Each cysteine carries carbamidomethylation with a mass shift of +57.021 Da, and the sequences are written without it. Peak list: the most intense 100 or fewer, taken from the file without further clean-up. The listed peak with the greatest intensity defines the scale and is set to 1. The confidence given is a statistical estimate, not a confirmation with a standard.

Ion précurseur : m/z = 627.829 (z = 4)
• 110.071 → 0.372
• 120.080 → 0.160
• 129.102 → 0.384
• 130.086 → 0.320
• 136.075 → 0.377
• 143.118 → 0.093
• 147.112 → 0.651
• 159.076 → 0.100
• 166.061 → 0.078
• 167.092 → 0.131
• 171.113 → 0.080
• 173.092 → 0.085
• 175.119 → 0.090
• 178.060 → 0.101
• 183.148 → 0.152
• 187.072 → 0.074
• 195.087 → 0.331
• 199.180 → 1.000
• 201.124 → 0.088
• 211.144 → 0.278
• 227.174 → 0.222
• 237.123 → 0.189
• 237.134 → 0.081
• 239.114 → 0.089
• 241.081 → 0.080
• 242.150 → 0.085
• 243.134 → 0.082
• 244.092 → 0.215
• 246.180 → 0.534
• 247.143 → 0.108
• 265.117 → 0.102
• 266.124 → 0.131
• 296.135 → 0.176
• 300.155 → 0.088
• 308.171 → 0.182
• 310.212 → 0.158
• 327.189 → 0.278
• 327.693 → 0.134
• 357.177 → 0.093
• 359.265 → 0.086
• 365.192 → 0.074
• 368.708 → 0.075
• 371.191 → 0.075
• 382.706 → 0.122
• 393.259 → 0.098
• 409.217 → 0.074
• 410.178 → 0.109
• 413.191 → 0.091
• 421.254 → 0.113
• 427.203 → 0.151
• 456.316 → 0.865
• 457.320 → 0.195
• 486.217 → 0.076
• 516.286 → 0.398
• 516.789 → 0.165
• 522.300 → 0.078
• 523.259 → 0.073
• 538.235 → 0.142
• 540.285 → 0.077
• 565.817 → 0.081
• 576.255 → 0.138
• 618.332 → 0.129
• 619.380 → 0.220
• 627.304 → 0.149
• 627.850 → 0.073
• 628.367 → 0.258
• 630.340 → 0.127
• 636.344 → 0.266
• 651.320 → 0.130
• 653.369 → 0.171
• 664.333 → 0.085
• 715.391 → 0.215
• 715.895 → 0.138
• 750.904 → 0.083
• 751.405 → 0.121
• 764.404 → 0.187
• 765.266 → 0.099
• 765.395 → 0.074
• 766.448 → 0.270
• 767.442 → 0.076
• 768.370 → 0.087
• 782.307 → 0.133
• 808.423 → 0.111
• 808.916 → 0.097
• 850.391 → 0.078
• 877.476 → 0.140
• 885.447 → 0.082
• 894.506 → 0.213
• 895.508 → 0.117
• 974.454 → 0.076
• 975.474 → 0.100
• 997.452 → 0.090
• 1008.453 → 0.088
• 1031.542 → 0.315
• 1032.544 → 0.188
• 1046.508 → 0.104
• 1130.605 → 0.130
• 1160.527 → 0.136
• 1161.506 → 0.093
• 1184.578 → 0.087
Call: LLGHTNQEDAGLEVHQFYPLVK
Assignment confidence: 99%
Modified residues: none
Calculated monoisotopic mass: 2507.2809 Da
Intensity explained: 70%
Bonds covered: 18 of 21
Neutral mass: 2507.287 Da
Residues the ladder does not order: G3-H4, G11-L12
Marked peaks:
110.071 imm H
120.080 imm F
129.102 y1-H2O
130.086 y1-NH3
136.075 imm Y
143.118 int LG-CO
147.112 y1
159.076 int DA-CO
167.092 int GH-CO
171.113 int LG
183.148 int PL-CO
187.072 int DA
195.087 int GH
199.180 a2
211.144 int PL
227.174 b2
237.134 int VH
239.114 int HT
242.150 int AGL
243.134 int LE
244.092 int DAG
246.180 y2
266.124 int HQ
296.135 int GHT
300.155 int GLE
308.171 int LGH
310.212 int PLV
357.177 int DAGL
359.265 y3
365.192 int VHQ
371.191 int AGLE
382.706 b7++
393.259 a4
409.217 int LGHT
410.178 int GHTN
413.191 int HQF
421.254 b4
456.316 y4
457.320 y4 isotope
516.286 y8++
516.789 y8++ isotope
522.300 b5
565.817 y9++
576.255 int HQFY
618.332 b6-H2O
619.380 y5
630.340 y10++
636.344 b6
715.391 y12++
715.895 y12++ isotope
750.904 y13++
751.405 y13++ isotope
764.404 b7
766.448 y6
808.423 y14++
877.476 y7-NH3
894.506 y7
895.508 y7 isotope

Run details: The sample comes from Homo sapiens. Recorded for this sample: clinical group: histologically normal; time: adult; material: ovary; extract: basic reversed-phase peptide fractionation; method: basic reversed-phase fractionation, LTQ Orbitrap Elite; fraction: 22. Peptide fragmentation: HCD.